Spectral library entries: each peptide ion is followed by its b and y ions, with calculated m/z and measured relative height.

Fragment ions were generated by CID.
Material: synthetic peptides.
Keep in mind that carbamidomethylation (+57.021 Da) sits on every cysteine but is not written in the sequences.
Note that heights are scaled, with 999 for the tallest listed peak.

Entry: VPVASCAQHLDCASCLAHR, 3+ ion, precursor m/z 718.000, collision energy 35
| 296.20 | 20 | b3
| 312.18 | 10 | y2
| 367.23 | 20 | b4
| 372.18 | 20 | y6++
| 383.21 | 30 | y3
| 475.73 | 30 | b9++
| 487.72 | 30 | y8++
| 496.30 | 20 | y4
| 532.27 | 20 | b10++
| 545.23 | 10 | y9++
| 589.78 | 30 | b11++
| 601.77 | 40 | y10++
| 614.30 | 40 | b6
| 656.33 | 50 | y5
| 669.80 | 30 | b12++
| 670.30 | 50 | y11++
| 685.33 | 999 | b7
| 743.36 | 40 | y6
| 769.85 | 30 | y13++
| 813.39 | 20 | b8
| 814.40 | 30 | y7
| 849.87 | 90 | y14++
| 885.39 | 10 | b16++
| 893.38 | 230 | y15++
| 920.91 | 30 | b17++
| 928.90 | 390 | y16++
| 950.45 | 10 | b9
| 974.43 | 40 | y8
| 978.44 | 350 | y17++
| 989.44 | 50 | b18++
| 1026.96 | 170 | y18++
| 1089.46 | 40 | y9
| 1178.56 | 20 | b11

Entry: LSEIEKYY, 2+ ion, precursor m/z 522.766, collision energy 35
| 182.08 | 460 | y1
| 201.12 | 340 | b2
| 330.17 | 260 | b3
| 345.14 | 300 | y2
| 358.19 | 20 | y5++
| 422.71 | 180 | y6++
| 432.23 | 120 | b7++
| 443.25 | 310 | b4
| 466.22 | 70 | y7++
| 473.24 | 300 | y3
| 572.29 | 150 | b5
| 602.28 | 789 | y4
| 700.39 | 230 | b6
| 715.37 | 669 | y5
| 844.41 | 999 | y6
| 863.45 | 969 | b7
| 931.44 | 290 | y7

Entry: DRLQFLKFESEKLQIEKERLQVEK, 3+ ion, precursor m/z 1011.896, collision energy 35
| 375.22 | 111 | y3
| 503.28 | 74 | y4
| 513.28 | 111 | b4
| 616.37 | 111 | y5
| 660.35 | 185 | b5
| 697.36 | 111 | b11++
| 700.40 | 74 | y11++
| 756.94 | 222 | y12++
| 761.41 | 444 | b12++
| 772.47 | 444 | y6
| 773.43 | 740 | b6
| 817.95 | 555 | b13++
| 820.99 | 370 | y13++
| 881.98 | 851 | b14++
| 885.51 | 74 | y14++
| 901.53 | 999 | b7
| 929.03 | 518 | y15++
| 938.52 | 888 | b15++
| 993.55 | 444 | y16++
| 1003.04 | 185 | b16++
| 1029.61 | 629 | y8
| 1048.59 | 148 | b8
| 1067.08 | 629 | y17++
| 1131.61 | 407 | b18++
| 1158.65 | 666 | y9
| 1177.64 | 370 | b9
| 1187.67 | 111 | y19++
| 1209.66 | 407 | b19++
| 1261.20 | 74 | y20++
| 1264.67 | 74 | b10
| 1266.20 | 148 | b20++
| 1271.73 | 592 | y10
| 1325.23 | 37 | y21++
| 1330.23 | 666 | b21++
| 1379.77 | 296 | b22++
| 1381.78 | 481 | y22++
| 1393.71 | 296 | b11
| 1399.79 | 444 | y11
| 1444.29 | 259 | b23++
| 1512.87 | 296 | y12
| 1521.81 | 111 | b12
| 1634.89 | 74 | b13
| 1640.97 | 37 | y13

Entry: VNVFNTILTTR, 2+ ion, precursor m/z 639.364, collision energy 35
| 214.12 | 300 | b2
| 276.17 | 130 | y2
| 313.19 | 370 | b3
| 377.21 | 500 | y3
| 460.26 | 140 | b4
| 483.27 | 30 | y8++
| 490.30 | 699 | y4
| 532.81 | 120 | y9++
| 574.30 | 160 | b5
| 589.83 | 200 | y10++
| 603.38 | 320 | y5
| 675.35 | 70 | b6
| 704.43 | 300 | y6
| 788.43 | 190 | b7
| 818.47 | 609 | y7
| 901.51 | 180 | b8
| 965.54 | 999 | y8
| 1002.56 | 60 | b9
| 1064.61 | 470 | y9
| 1103.61 | 20 | b10
| 1178.65 | 20 | y10

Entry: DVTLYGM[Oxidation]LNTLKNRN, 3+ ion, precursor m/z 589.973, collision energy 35
| 215.10 | 60 | b2
| 316.15 | 50 | b3
| 373.22 | 20 | y6++
| 429.23 | 60 | b4
| 430.24 | 30 | y7++
| 486.78 | 20 | y8++
| 531.30 | 30 | y4
| 560.30 | 30 | y9++
| 670.34 | 999 | y11++
| 726.89 | 290 | y12++
| 745.43 | 20 | y6
| 777.41 | 909 | y13++
| 826.94 | 20 | y14++

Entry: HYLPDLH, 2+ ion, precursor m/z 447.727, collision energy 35
| 156.08 | 350 | y1
| 269.16 | 999 | y2
| 301.13 | 490 | b2
| 384.19 | 20 | y3
| 414.21 | 240 | b3
| 481.24 | 160 | y4
| 594.32 | 390 | y5
| 626.29 | 979 | b5
| 739.38 | 310 | b6
| 757.39 | 180 | y6

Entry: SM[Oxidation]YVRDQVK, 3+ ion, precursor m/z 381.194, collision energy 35
| 147.11 | 20 | y1
| 235.07 | 80 | b2
| 246.18 | 10 | y2
| 323.19 | 60 | y5++
| 327.16 | 20 | b5++
| 372.72 | 170 | y6++
| 374.24 | 60 | y3
| 398.14 | 20 | b3
| 448.70 | 30 | b7++
| 454.25 | 999 | y7++
| 489.27 | 40 | y4
| 497.21 | 10 | b4
| 498.23 | 20 | b8++
| 527.77 | 110 | y8++

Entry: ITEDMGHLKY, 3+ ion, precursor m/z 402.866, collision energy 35
| 182.08 | 230 | y1
| 215.14 | 190 | b2
| 280.66 | 10 | y4++
| 310.18 | 30 | y2
| 374.69 | 230 | y6++
| 423.26 | 30 | y3
| 432.21 | 60 | y7++
| 449.21 | 50 | b8++
| 459.21 | 80 | b4
| 496.73 | 739 | y8++
| 513.26 | 649 | b9++
| 547.25 | 999 | y9++
| 617.34 | 20 | y5
| 748.38 | 20 | y6
| 863.41 | 20 | y7

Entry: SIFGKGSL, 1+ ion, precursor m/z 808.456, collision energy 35
| 348.19 | 130 | b3
| 404.25 | 190 | y4
| 405.21 | 180 | b4
| 461.27 | 400 | y5
| 533.31 | 420 | b5
| 590.33 | 699 | b6
| 608.34 | 999 | y6
| 677.36 | 879 | b7
| 721.42 | 30 | y7

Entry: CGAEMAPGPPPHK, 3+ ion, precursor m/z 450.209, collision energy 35
| 147.11 | 30 | y1
| 218.06 | 30 | b2
| 284.17 | 10 | y2
| 288.17 | 180 | y5++
| 289.10 | 40 | b3
| 365.21 | 999 | y7++
| 381.22 | 20 | y3
| 400.72 | 90 | y8++
| 418.14 | 130 | b4
| 466.24 | 40 | y9++
| 478.28 | 50 | y4
| 530.77 | 70 | y10++
| 549.18 | 140 | b5
| 566.28 | 110 | y11++
| 575.33 | 519 | y5
| 594.80 | 40 | y12++
| 601.76 | 110 | b12++
| 620.22 | 260 | b6
| 632.35 | 70 | y6
| 729.40 | 170 | y7
| 774.29 | 50 | b8

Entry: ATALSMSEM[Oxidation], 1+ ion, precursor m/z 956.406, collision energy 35
| 295.10 | 85 | y2
| 357.21 | 49 | b4
| 382.13 | 366 | y3
| 444.25 | 402 | b5
| 513.17 | 889 | y4
| 575.29 | 512 | b6
| 600.20 | 987 | y5
| 662.32 | 268 | b7
| 713.28 | 609 | y6
| 784.32 | 548 | y7
| 791.36 | 999 | b8
| 885.37 | 24 | y8

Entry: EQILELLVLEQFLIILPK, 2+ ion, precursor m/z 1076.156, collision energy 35
| 357.25 | 527 | y3
| 371.19 | 83 | b3
| 470.33 | 250 | y4
| 484.28 | 28 | b4
| 550.84 | 83 | y9++
| 583.42 | 361 | y5
| 607.38 | 28 | y10++
| 613.32 | 55 | b5
| 656.92 | 55 | y11++
| 696.50 | 194 | y6
| 713.46 | 83 | y12++
| 726.40 | 222 | b6
| 770.00 | 83 | y13++
| 834.52 | 139 | y14++
| 839.49 | 222 | b7
| 843.57 | 278 | y7
| 891.06 | 83 | y15++
| 938.56 | 361 | b8
| 947.60 | 361 | y16++
| 971.63 | 416 | y8
| 1011.63 | 666 | y17++
| 1051.64 | 333 | b9
| 1100.67 | 555 | y9
| 1180.68 | 194 | b10
| 1213.76 | 278 | y10
| 1308.74 | 55 | b11
| 1312.82 | 333 | y11
| 1455.81 | 278 | b12
| 1538.99 | 55 | y13
| 1568.89 | 361 | b13
| 1668.03 | 83 | y14
| 1681.98 | 333 | b14
| 1781.12 | 55 | y15
| 1795.06 | 999 | b15
| 1894.20 | 55 | y16
| 1908.15 | 444 | b16